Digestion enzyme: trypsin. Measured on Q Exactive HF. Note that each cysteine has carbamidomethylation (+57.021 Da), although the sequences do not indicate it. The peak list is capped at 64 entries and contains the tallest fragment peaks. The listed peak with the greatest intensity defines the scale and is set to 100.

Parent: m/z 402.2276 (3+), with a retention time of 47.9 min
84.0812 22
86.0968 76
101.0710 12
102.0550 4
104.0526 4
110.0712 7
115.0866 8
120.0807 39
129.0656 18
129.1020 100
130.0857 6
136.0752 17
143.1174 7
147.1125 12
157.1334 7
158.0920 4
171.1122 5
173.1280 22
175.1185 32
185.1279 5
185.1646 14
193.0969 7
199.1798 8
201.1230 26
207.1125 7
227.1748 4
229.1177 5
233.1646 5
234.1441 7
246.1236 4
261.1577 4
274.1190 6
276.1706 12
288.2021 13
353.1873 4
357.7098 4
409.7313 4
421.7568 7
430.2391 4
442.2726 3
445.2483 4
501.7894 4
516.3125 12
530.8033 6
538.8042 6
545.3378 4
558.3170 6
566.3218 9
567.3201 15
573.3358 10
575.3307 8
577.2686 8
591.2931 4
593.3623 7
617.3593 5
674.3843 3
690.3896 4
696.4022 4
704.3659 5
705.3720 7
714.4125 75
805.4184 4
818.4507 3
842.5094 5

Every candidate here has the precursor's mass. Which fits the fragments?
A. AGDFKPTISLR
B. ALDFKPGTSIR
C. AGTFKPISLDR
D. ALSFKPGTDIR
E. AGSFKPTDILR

(E)

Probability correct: 99%
Assigned peaks:
84.0812,K-NH3 immonium
86.0968,L/I immonium
101.0710,a2
120.0807,F immonium
129.0656,b2
158.0920,y1-NH3
175.1185,y1
199.1798,int. IL-CO
201.1230,int. DI-CO
227.1748,int. IL
229.1177,int. DI
276.1706,int. FK
288.2021,y2
357.7098,y6^2
421.7568,y7^2
516.3125,y4
538.8042,y9^2
558.3170,y10-H2O^2
567.3201,y10^2
617.3593,y5
696.4022,y6-H2O
714.4125,y6
842.5094,y7